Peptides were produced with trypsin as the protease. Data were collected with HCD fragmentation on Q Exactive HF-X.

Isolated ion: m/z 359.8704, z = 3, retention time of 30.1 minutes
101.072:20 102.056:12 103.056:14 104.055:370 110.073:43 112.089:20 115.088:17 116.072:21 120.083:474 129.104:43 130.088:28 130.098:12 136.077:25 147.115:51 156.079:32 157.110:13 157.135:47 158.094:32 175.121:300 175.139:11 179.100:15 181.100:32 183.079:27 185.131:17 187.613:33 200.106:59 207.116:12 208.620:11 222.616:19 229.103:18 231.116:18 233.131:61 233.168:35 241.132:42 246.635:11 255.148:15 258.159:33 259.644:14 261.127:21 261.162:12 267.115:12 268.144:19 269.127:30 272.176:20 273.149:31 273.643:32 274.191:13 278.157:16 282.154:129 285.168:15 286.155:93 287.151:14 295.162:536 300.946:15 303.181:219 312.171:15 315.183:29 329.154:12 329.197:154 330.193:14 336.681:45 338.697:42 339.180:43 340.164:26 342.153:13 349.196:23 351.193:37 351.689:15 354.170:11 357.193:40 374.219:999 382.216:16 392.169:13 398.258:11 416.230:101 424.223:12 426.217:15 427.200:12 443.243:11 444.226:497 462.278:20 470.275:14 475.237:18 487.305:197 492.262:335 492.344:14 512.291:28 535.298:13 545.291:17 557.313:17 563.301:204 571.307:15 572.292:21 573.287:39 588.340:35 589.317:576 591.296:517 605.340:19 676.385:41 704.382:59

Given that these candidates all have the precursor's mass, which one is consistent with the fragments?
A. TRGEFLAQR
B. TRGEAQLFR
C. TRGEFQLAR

Answer: A, TRGEFLAQR.

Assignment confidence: almost certain, 99%
Peak annotations: 175.121 = y1, 303.181 = y2, 374.219 = y3, 187.613 = y3^2, 487.305 = y4, 382.216 = y6^2, 258.159 = b2, 315.183 = b3, 158.094 = b3^2, 444.226 = b4, 222.616 = b4^2, 591.296 = b5, 704.382 = b6, 157.110 = y1-H2O, 285.168 = y2-H2O, 286.155 = y2-NH3, 357.193 = y3-NH3, 179.100 = y3-NH3^2, 470.275 = y4-NH3, 241.132 = b2-NH3, 426.217 = b4-H2O, 427.200 = b4-NH3, 573.287 = b5-H2O, 443.243 = b8-H2O^2, 416.230 = a4, 563.301 = a5, 676.385 = a6, 157.135 = int(LA-CO), 185.131 = int(LA), 200.106 = int(AQ), 233.168 = int(FL-CO), 261.162 = int(FL), 101.072 = immonium Q, 102.056 = immonium E, 112.089 = immonium R-NH3, 120.083 = immonium F